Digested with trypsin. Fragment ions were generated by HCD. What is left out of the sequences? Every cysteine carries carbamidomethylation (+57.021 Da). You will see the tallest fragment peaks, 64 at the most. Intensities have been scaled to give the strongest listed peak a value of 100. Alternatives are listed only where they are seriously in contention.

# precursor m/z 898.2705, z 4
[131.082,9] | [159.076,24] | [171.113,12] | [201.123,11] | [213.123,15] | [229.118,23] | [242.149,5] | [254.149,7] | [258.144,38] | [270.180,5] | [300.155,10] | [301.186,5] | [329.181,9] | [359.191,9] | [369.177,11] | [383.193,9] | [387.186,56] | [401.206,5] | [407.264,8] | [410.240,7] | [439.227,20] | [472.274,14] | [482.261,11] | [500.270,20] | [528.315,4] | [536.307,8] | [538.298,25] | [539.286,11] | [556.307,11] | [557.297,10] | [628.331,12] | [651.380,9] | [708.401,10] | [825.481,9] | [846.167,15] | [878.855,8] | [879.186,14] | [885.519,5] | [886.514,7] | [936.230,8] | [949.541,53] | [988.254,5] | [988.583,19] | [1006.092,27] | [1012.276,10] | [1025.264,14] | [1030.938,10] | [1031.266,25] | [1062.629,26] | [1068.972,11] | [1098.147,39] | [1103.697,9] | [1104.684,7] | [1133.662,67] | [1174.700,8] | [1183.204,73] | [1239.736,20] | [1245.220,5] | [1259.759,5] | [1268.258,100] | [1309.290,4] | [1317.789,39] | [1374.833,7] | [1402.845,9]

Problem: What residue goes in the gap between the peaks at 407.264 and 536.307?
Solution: gap=129.043; residue=glutamate (E); residue mass=129.043

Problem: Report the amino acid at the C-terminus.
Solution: K, lysine.

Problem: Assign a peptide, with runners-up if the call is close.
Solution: {"SAVELGAGTGLVGIVAALLGAHVTITDRKVALEFLK": "99%"}

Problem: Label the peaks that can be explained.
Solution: 131.082 is a2, 159.076 is b2, 171.113 is AV internal, 201.123 is VT internal, 229.118 is VE internal, 242.149 is LGA internal, 258.144 is b3, 270.180 is GLV internal, 300.155 is AVE internal, 329.181 is GTGL internal, 359.191 is a4, 369.177 is b4-H2O, 387.186 is b4, 407.264 is y3, 472.274 is a5, 482.261 is b5-H2O, 500.270 is b5, 536.307 is y4, 539.286 is b6-H2O, 557.297 is b6, 628.331 is b7, 651.380 is y11-H2O 2+, 878.855 is y25 3+, 879.186 is y25 3+ M+1, 885.519 is y15 2+, 949.541 is y17 2+, 988.254 is y29 3+, 1006.092 is y18 2+, 1030.938 is y31 3+, 1031.266 is y31 3+ M+1, 1062.629 is y19 2+, 1098.147 is y20 2+, 1103.697 is y9, 1133.662 is y21 2+, 1174.700 is y22-NH3 2+, 1183.204 is y22 2+, 1239.736 is y23 2+, 1259.759 is y24-NH3 2+, 1268.258 is y24 2+, 1309.290 is y25-NH3 2+, 1317.789 is y25 2+, 1402.845 is y27 2+

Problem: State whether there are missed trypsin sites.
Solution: 2, on the C-terminal side of R28 and K29.

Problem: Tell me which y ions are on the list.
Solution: y3, y4, y9, y15, y17, y18, y19, y20, y21, y22, y23, y24, y25, y27, y29 and y31.

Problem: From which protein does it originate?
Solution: Protein N-lysine methyltransferase METTL21A (METTL21A, Q8WXB1), residues 68 to 103.

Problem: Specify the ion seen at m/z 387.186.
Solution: The identity of the m/z 387.186 peak is b4: the first 4 residues (SAVE), charge 1+.